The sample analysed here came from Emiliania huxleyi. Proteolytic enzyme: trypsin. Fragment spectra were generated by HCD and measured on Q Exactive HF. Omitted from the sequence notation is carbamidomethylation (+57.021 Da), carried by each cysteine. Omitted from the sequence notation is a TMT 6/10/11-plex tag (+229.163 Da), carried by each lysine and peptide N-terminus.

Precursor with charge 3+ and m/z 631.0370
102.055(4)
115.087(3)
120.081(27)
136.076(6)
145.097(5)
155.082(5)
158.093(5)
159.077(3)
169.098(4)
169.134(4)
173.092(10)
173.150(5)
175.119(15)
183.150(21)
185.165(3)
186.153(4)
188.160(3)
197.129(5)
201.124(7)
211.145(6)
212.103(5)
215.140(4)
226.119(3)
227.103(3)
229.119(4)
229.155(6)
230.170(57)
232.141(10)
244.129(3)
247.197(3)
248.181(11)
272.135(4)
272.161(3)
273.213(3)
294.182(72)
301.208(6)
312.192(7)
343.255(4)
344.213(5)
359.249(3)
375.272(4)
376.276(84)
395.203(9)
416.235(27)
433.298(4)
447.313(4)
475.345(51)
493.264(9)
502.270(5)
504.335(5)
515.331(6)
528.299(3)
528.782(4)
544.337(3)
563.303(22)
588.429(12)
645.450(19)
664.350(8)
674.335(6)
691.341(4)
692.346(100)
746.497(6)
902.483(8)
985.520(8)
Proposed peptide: ADFEPLTAATGLVK, probability 0.99
Modifications: only the fixed ones
Formula: C81[13C]8H145N17[15N]2O25
Bond coverage: 10 of 13
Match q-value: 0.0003
Precursor neutral mass: 1890.089 Da
Order not fixed by the main ion series: P5-L6, T7-A9
Peak assignments:
692.35	b4
376.28	y1
294.18	int. PLT-18
230.17	tag ion
475.35	y2
120.08	imm(F)
416.24	b2
563.30	b3
183.15	int. PL-28
645.45	y4
588.43	y3
173.09	int. TA
902.48	b6
664.35	a4
985.52	b7-18
312.19	int. PLT
746.50	y5
674.34	b4-18
211.15	int. PL
301.21	b1
155.08	int. TA-18
145.10	int. TA-28
197.13	int. LT-18
102.06	imm(E)
215.14	int. LT
273.21	a1
359.25	y1-17
272.16	int. TGL
159.08	int. TG
226.12	int. TAA-18
227.10	int. EP
244.13	int. TAA